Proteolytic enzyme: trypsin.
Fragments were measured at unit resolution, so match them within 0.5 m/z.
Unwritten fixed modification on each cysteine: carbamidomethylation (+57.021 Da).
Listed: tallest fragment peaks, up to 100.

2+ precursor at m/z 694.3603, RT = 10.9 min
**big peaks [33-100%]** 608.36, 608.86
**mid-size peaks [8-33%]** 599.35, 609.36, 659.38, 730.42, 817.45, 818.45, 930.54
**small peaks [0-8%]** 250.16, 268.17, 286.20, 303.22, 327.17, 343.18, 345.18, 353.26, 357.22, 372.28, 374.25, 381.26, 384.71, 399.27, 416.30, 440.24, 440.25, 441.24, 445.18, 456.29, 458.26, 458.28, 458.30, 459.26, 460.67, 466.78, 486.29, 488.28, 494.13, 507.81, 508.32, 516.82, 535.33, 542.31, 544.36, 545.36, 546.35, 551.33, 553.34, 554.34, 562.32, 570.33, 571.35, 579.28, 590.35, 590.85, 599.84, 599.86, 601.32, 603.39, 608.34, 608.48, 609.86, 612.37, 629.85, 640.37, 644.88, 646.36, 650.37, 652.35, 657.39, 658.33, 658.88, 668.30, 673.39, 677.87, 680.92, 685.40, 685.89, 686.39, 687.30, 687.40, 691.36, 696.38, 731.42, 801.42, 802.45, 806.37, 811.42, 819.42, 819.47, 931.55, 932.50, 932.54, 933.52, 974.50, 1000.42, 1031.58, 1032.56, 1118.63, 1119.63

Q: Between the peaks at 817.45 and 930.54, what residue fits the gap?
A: The separation is 113.09, consistent with leucine or isoleucine (L/I) at residue mass 113.08.

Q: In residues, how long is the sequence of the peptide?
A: Number of residues: 13.

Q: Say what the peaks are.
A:
608.36 y11^2
817.45 y7
659.38 y5
730.42 y6
818.45 y7 13C
599.35 y11-18^2
930.54 y8
544.36 y4
553.34 b6-18
685.40 prec-18^2
731.42 y6 13C
571.35 b6
1031.58 y9
440.25 b5-18
931.55 y8 13C
399.27 y3-17
640.37 b7-18
458.26 b5
303.22 y2
1032.56 y9 13C
545.36 y4 13C

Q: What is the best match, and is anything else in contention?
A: ATPSTISADQIQR
Match probability: 0.99
Also possible: none

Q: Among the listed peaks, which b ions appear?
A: b5 and b6.

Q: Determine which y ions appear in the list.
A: y2, y4, y5, y6, y7, y8, y9 and y11.